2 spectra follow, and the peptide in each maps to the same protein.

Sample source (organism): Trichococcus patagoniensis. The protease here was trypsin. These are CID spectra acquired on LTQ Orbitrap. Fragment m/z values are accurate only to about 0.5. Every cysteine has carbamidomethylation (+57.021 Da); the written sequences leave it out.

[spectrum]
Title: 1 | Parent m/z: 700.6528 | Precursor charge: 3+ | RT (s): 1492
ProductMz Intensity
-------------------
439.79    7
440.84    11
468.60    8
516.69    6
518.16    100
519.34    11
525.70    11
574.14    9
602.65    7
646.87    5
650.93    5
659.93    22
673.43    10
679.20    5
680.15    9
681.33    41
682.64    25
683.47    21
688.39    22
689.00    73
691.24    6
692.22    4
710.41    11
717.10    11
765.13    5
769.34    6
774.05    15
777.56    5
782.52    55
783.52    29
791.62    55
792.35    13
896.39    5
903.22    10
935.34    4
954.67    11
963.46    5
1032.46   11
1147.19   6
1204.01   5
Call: GSSEKVEWEDGNTYPM(ox)VR
Conf.: high, 99%
Close rivals: n/a
Ion assignments: 518.16 y4, 681.33 y5, 782.52 y6, 896.39 y7, 717.10 b7, 903.22 b8, 1032.46 b9, 516.69 b9^2+, 574.14 b10^2+, 602.65 b11^2+, 659.93 b12^2+, 710.41 b13^2+, 791.62 b14^2+, 963.46 b17^2+, 525.70 y9-H2O^2+, 650.93 b12-H2O^2+, 519.34 y4 13C, 783.52 y6 13C

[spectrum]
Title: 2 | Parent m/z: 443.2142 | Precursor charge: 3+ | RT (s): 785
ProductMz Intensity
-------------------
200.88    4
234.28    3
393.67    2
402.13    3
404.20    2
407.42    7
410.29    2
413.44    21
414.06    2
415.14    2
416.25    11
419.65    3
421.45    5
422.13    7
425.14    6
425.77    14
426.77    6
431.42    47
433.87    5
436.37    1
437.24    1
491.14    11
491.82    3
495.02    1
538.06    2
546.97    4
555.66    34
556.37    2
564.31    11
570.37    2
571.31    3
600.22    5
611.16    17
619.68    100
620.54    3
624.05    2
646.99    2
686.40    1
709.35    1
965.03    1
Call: KYGFKNNEEQA
Conf.: high, 99%
Close rivals: n/a
Ion assignments: 600.22 y10^2+, 491.14 b8^2+, 555.66 b9^2+, 619.68 b10^2+, 413.44 b10^3+, 611.16 b10-H2O^2+ or b10-NH3^2+

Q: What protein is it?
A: Large ribosomal subunit protein bL31B (rpmE2, A0A2T5IF26).

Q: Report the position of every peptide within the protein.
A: GSSEKVEWEDGNTYPMVR (30-47), KYGFKNNEEQA (77-87).

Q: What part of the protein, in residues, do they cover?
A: A total of 29 of 87 residues (33%).